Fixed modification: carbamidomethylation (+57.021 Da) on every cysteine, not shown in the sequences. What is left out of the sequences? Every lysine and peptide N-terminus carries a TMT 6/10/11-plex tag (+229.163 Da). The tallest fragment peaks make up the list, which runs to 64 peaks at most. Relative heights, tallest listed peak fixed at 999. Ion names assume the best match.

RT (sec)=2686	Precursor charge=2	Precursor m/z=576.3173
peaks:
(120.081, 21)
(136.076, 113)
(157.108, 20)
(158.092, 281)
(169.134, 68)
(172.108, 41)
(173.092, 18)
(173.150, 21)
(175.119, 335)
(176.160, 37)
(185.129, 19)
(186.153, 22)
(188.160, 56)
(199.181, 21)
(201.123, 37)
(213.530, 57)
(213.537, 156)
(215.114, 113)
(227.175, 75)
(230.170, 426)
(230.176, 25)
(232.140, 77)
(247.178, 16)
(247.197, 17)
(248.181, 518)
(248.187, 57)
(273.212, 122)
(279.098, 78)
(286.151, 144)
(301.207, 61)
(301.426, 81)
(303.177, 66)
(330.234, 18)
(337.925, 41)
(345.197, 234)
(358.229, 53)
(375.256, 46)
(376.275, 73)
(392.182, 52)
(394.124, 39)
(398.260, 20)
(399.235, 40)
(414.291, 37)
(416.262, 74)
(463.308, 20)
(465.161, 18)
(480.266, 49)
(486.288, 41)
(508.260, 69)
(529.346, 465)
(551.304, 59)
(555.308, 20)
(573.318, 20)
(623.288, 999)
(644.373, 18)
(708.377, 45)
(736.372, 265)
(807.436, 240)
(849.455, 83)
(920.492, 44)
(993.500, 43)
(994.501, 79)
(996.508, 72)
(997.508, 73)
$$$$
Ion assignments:
| m/z | ion |
|---|---|
| 623.288 | b3+ |
| 529.346 | y5+ |
| 230.170 | cleaved tag |
| 175.119 | y1+ |
| 158.092 | y1-NH3+ |
| 736.372 | b4+ |
| 807.436 | y7+ |
| 345.197 | b1+ |
| 286.151 | y3-NH3+ |
| 136.076 | immonium Y |
| 215.114 | y2-NH3+ |
| 849.455 | b5+ |
| 279.098 | int YD |
| 232.140 | y2+ |
| 227.175 | int IL |
| 416.262 | y4+ |
| 508.260 | b2+ |
| 303.177 | y3+ |
| 392.182 | int YDI |
| 480.266 | a2+ |
| 708.377 | a4+ |
| 920.492 | b6+ |
| 399.235 | y4-NH3+ |
| 199.181 | int IL-CO |
| 157.108 | y1-H2O+ |
| 185.129 | int LA |
| 644.373 | y6+ |
First choice: DYDILAGR, firm, 99%
Chemical formula: C48[13C]4H83N12[15N]O16
Calculated mass: 1150.6185 Da
Bond coverage: 7 of 7
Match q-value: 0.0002
Protein match: Teneurin-3 (Tenm3, Q9WTS6)
Species: Mus musculus
Measured neutral mass: 1150.620 Da

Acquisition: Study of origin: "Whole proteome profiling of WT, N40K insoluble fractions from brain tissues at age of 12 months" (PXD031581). The sample was taken from Mus musculus. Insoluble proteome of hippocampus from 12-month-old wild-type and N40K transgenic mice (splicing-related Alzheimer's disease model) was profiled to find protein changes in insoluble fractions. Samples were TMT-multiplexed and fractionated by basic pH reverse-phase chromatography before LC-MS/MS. The sample: run type: fraction series; material: hippocampus; time: 12 months of age; extract: RIPA-insoluble fraction (8 M urea, 2% SDS); tmt mix: wild type and N40K transgenic; fraction: 35. The proteins were cleaved with trypsin. The instrument was Q Exactive HF, and the fragmentation method was HCD.